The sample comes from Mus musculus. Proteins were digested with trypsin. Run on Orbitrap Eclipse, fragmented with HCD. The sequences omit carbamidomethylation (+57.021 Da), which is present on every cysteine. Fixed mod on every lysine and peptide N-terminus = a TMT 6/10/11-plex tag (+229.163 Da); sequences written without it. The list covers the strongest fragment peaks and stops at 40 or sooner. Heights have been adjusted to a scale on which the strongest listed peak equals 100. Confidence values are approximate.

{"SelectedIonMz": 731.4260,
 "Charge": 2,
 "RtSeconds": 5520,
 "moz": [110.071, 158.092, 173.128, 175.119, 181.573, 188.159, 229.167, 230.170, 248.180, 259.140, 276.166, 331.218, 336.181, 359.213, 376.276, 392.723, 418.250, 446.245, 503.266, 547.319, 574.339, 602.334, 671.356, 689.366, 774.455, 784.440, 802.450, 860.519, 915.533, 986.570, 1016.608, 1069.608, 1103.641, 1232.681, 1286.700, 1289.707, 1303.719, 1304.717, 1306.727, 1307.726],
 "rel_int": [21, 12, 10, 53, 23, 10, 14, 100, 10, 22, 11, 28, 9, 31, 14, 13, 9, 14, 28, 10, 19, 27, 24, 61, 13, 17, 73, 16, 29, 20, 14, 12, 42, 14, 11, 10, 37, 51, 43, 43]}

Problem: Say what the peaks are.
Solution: 175.119 y1, 276.166 y2, 547.319 y5, 860.519 y8, 1016.608 y10, 1103.641 y11, 359.213 b1, 446.245 b2, 503.266 b3, 602.334 b4, 689.366 b5, 802.450 b6, 915.533 b7, 986.570 b8, 158.092 y1-17, 259.140 y2-17, 671.356 b5-18, 784.440 b6-18, 1069.608 b9-18, 331.218 a1, 418.250 a2, 574.339 a4, 774.455 a6, 230.170 cleaved tag

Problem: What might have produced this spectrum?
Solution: ESGVSLIATVTR
Confidence: 99%
Alternative assignments: n/a